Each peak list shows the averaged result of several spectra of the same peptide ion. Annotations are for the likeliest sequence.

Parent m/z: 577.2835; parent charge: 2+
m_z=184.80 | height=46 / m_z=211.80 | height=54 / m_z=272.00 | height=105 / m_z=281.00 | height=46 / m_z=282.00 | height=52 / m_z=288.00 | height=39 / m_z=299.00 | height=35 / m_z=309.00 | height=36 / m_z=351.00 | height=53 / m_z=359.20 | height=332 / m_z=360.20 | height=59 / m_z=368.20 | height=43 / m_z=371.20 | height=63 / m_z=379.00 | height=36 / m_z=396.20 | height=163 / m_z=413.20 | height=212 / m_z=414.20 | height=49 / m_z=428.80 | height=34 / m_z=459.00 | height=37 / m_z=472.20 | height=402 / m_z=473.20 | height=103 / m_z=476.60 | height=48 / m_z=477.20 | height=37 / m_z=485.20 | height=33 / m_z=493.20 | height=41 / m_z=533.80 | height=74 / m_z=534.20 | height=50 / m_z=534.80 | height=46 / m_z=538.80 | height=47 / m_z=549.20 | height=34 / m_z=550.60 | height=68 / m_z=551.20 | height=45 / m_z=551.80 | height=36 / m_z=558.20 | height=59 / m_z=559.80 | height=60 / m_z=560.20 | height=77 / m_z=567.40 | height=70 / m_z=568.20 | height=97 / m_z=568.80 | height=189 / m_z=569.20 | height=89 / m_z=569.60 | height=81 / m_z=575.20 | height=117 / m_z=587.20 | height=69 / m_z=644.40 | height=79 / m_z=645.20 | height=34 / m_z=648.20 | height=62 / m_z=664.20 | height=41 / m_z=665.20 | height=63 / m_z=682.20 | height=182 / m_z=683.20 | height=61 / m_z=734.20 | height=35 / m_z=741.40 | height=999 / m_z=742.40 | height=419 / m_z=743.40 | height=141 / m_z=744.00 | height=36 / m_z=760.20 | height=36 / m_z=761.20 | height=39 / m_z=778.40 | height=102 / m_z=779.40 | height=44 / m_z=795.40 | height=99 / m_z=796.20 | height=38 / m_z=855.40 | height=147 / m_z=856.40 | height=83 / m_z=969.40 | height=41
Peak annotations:
272.00: y2 +PR
359.20: y3 +S
472.20: y4 +I
587.20: y5 +D
644.40: y6 +G
741.40: y7 +P
855.40: y8 +N
969.40: y9 +N
299.00: b3 +SPN
413.20: b4 +N
567.40: b6 +PG
682.20: b7 +D
795.40: b8 +I
281.00: b3-H2O
282.00: b3-NH3
396.20: b4-NH3
493.20: b5-NH3
549.20: b6-H2O
664.20: b7-H2O
665.20: b7-NH3
778.40: b8-NH3
568.20: p-H2O++
360.20: y3 13C
414.20: b4 13C
473.20: y4 13C
683.20: b7 13C
742.40: y7 13C
779.40: b8-NH3 13C
856.40: y8 13C
Peptide matches:
* SPNNPGDISPR - high
Modified residues: none | Chemical formula: C47H76N16O18 | Theoretical neutral mass: 1152.5523 Da | Cleavages seen: 8 of 10 | Residues whose order the peaks leave open: S1-P2, P10-R11

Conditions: Sample origin: Danio rerio. The fragments were produced by CID. Fragments were measured at unit resolution, so match them within 0.5 m/z.